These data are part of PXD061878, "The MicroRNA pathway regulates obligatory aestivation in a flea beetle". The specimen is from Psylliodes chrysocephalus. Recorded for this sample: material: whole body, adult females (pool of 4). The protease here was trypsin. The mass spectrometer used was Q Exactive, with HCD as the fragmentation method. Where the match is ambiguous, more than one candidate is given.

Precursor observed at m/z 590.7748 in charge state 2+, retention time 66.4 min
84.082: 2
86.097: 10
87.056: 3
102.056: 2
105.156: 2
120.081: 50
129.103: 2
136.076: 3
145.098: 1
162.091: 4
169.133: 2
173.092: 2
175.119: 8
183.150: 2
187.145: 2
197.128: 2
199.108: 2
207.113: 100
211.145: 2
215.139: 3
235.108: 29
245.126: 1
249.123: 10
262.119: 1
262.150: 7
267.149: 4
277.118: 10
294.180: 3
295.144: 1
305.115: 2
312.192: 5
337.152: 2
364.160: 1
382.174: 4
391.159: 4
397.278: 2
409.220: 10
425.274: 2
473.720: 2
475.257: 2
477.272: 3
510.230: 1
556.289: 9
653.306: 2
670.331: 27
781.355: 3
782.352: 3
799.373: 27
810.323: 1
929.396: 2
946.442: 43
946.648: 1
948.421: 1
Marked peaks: 175.119 y1 +R | 262.150 y2 +S | 409.220 y3 +F | 556.289 y4 +F | 670.331 y5 +N | 799.373 y6 +E | 946.442 y7 +F | 473.720 y7(2+) | 235.108 b2 +SF | 382.174 b3 +F | 245.126 y2-NH3 | 653.306 y5-NH3 | 781.355 y6-H2O | 782.352 y6-NH3 | 207.113 a2 | 249.123 int(FE-CO) | 262.119 int(NF) | 267.149 int(FF-CO) | 277.118 int(FE) | 295.144 int(FF) | 391.159 int(FEN) | 87.056 imm(N) | 102.056 imm(E) | 120.081 imm(F)
Call: SFFENFFSR (firm, 99%)
PTMs: none
Elemental formula: C57H73N13O15
Theoretical neutral mass: 1179.5349 Da
Mass error: +0.1 ppm
Explained intensity: 83%
Bond coverage: 7 of 8
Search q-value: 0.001
Source protein: Peroxidase (PSYICH_LOCUS11006, A0A9P0GCZ4)
Residues: 610-618
Neutral mass: 1179.535 Da